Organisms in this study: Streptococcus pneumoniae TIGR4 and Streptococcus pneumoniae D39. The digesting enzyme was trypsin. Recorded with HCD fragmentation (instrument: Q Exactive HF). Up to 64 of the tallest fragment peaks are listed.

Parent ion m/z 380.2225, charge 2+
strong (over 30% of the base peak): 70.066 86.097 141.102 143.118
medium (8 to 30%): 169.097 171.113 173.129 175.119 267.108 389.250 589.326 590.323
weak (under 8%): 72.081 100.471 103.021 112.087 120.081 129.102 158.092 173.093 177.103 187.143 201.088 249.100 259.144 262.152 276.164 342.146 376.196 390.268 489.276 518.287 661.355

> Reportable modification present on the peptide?
No, there is none to report.

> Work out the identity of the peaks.
175.119 -> y1, 276.164 -> y2, 389.250 -> y3, 518.287 -> y4, 589.326 -> y5, 171.113 -> b2, 158.092 -> y1-NH3, 259.144 -> y2-NH3, 143.118 -> a2, 86.097 -> immonium L/I, 112.087 -> immonium R-NH3

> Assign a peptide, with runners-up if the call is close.
1. GLAEITR (high)

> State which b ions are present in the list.
b2.

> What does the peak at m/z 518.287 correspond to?
m/z 518.287 = y4; the last 4 residues (EITR), charge 1+.

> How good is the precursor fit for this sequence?
Since the calculated m/z is 380.2216, the error works out to +2.4 ppm.

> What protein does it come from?
Glycerol-3-phosphate dehydrogenase [NAD(P)+] (gpsA, Q04I82, Streptococcus pneumoniae), residues 221 to 227.